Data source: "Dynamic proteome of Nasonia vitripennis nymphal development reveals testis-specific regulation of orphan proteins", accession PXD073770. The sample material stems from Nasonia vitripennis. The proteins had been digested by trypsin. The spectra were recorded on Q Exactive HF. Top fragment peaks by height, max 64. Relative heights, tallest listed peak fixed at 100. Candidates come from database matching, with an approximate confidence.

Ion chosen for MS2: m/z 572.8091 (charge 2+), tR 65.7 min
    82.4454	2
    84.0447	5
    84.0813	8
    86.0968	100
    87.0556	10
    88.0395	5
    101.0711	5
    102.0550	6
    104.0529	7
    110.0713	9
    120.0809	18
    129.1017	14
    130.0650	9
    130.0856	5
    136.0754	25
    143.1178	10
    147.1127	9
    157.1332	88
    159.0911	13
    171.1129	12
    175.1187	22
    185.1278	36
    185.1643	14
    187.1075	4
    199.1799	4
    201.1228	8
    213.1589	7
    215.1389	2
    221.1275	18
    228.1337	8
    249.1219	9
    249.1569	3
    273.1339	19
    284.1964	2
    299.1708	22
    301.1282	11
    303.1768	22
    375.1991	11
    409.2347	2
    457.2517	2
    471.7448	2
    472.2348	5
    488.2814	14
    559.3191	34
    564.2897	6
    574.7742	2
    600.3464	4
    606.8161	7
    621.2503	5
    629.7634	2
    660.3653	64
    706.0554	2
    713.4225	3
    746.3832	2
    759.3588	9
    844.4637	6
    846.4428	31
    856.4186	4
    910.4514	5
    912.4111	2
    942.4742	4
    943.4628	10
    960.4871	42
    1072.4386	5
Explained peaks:
175.12,y1 +R
375.20,y3 +AE
488.28,y4 +L
559.32,y5 +A
660.37,y6 +T
846.44,y7 +W
960.49,y8 +N
185.13,b2 +AI
299.17,b3 +N
942.47,y8-H2O
943.46,y8-NH3
471.74,y8-H2O++
472.23,y8-NH3++
157.13,a2
564.29,precursor-NH3++
228.13,int(IN)
273.13,int(NW-CO)
301.13,int(NW)
84.04,imm. E-H2O
86.10,imm. L/I
87.06,imm. N
102.06,imm. E
159.09,imm. W
Best candidate: AINWTALAER, confident
Chemical formula: C51H81N15O15
Calculated monoisotopic mass: 1143.6037 Da
Mass error: -0.0 ppm
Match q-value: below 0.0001
Protein match: ATP synthase subunit d, mitochondrial (100120253, A0A7M6UVL4)
Location: 9-18
Species: Nasonia vitripennis
Neutral mass: 1143.604 Da